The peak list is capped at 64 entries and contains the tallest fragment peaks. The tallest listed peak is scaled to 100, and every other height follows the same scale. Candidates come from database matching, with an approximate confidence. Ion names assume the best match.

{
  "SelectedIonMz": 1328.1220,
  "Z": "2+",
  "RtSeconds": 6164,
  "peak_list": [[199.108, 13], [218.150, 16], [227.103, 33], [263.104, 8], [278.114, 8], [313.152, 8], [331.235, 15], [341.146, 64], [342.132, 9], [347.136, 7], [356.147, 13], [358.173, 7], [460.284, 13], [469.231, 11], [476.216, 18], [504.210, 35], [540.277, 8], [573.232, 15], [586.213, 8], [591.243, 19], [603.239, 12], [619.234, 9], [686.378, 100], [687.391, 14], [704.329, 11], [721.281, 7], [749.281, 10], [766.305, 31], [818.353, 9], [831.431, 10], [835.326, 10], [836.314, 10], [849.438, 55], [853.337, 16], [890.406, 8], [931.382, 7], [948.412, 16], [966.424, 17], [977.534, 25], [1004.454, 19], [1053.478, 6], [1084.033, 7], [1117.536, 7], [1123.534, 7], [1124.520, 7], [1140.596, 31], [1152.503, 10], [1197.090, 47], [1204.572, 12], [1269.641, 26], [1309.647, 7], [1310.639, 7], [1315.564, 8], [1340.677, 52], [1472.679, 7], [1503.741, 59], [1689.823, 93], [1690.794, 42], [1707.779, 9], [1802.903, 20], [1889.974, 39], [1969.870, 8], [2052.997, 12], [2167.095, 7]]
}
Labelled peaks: y_2 +AK 218.150; y_3 +L 331.235; y_6 +PEE 686.378; y_7 +Y 849.438; y_8 +K 977.534; y_9 +Y 1140.596; y_10 +E 1269.641; y_11 +A 1340.677; y_12 +Y 1503.741; y_13 +W 1689.823; y_14 +I 1802.903; y_16 +YS 2052.997; y_17++ +N 1084.033; b_2 +FD 263.104; b_5 +PEN 603.239; b_6 +Y 766.305; b_7 +S 853.337; b_8 +I 966.424; b_9 +W 1152.503; b_10 +Y 1315.564; b_15 1969.870; y_7-H2O 831.431; b_5-NH3 586.213; b_6-NH3 749.281; b_7-H2O 835.326; b_7-NH3 836.314; b_8-H2O 948.412; PE-CO internal 199.108; PE internal 227.103; NY internal 278.114; PEN internal 341.146; DPE internal 342.132; PEE internal 356.147; PEEL internal 469.231; PENY internal 504.210; PENYS internal 591.243; PENYSI internal 704.329
Suggested sequence: FDPENYSIWYAEYKYPEELAK (confident)
Formula: C127H171N25O38 | Mass error: +2.9 ppm | Explained intensity: 72% | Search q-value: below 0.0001

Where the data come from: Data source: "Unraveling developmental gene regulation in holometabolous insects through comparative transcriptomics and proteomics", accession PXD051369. Derived from Bombyx mori. Experimental condition: material: whole animal; time: pupa, day 3 post-pupation; stage: pupa. The proteins were cleaved with trypsin. The fragmentation method was HCD, and the measurements were made on Orbitrap Exploris 480.